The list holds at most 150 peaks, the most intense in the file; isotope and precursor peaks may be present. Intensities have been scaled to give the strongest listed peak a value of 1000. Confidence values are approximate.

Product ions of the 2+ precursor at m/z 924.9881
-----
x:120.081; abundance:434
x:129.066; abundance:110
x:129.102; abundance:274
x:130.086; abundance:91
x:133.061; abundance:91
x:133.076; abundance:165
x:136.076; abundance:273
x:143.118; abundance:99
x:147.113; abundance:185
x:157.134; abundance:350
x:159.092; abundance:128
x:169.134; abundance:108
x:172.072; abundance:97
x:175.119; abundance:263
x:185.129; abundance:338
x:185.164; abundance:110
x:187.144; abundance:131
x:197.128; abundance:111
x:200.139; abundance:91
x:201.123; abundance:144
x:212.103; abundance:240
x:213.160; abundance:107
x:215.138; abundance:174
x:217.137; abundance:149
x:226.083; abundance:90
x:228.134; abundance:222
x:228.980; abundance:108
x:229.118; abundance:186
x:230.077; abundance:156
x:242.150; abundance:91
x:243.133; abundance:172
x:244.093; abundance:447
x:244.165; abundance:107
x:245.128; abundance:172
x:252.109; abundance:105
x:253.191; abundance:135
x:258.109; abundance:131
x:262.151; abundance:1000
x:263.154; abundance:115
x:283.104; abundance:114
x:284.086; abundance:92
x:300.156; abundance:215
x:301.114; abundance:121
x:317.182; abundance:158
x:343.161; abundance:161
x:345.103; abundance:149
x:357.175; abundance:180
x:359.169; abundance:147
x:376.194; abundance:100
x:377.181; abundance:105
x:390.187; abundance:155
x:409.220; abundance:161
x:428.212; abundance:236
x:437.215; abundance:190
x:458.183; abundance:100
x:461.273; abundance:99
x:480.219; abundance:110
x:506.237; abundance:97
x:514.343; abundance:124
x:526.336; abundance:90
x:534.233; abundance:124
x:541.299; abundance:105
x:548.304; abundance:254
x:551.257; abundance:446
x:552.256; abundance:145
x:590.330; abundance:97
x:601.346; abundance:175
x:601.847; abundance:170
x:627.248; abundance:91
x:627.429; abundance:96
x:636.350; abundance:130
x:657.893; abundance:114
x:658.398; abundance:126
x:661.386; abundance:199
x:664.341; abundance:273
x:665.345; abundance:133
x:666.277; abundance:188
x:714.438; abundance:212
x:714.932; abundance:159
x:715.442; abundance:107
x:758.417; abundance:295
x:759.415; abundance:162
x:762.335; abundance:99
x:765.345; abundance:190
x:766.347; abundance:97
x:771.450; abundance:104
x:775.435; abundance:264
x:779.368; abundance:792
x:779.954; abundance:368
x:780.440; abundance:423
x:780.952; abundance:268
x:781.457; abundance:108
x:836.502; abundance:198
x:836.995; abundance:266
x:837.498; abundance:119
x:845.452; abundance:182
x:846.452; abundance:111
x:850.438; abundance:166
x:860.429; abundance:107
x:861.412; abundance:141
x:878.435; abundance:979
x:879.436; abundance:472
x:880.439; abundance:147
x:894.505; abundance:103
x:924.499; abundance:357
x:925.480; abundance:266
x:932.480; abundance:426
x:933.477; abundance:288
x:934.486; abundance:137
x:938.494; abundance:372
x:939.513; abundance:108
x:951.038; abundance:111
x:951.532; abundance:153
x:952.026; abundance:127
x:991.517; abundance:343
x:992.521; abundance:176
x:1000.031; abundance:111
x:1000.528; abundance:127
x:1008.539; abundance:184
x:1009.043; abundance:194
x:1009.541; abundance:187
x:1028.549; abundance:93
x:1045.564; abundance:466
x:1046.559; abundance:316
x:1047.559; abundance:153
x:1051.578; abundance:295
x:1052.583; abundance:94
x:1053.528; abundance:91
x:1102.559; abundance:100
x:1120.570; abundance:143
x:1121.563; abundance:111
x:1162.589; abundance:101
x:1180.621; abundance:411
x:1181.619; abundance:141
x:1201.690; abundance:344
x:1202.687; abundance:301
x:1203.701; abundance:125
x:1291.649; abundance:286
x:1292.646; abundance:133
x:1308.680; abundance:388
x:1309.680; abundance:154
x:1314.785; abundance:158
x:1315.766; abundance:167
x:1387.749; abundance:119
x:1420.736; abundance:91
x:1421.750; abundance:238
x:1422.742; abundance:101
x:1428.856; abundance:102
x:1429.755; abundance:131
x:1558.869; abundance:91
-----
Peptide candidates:
1) ALDQLQELYNLSNSLK (confidence 99%)
PTMs: none
Chemical formula: C81H133N21O28
Calculated monoisotopic mass: 1847.9629 Da
Precursor mass error: -0.7 ppm
Precursor neutral mass: 1847.962 Da
Residues whose order the peaks leave open: A1-L2, N13-L15
Peak identities: 147.113 y1+ +K, 461.273 y4+ +NSL, 548.304 y5+ +S, 661.386 y6+ +L, 775.435 y7+ +N, 938.494 y8+ +Y, 1051.578 y9+ +L, 1180.621 y10+ +E, 1308.680 y11+ +Q, 185.129 b2+ +AL, 300.156 b3+ +D, 428.212 b4+ +Q, 541.299 b5+ +L, 129.102 y1-H2O+, 130.086 y1-NH3+, 1291.649 y11-NH3+, 157.134 a2+, 357.175 LDQ internal, 136.076 imm. Y, 1052.583 y9+ isotope, 1181.619 y10+ isotope, 1292.646 y11-NH3+ isotope, 1309.680 y11+ isotope

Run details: Sample conditions: organism: Metallosphaera javensis and Candidatus Micrarchaeota ARM-1; material: whole cells; treatment: co-culture with symbiont ARM-1. Protein digestion was performed with trypsin. The instrument in this experiment was Orbitrap Exploris 480; ions were fragmented by HCD.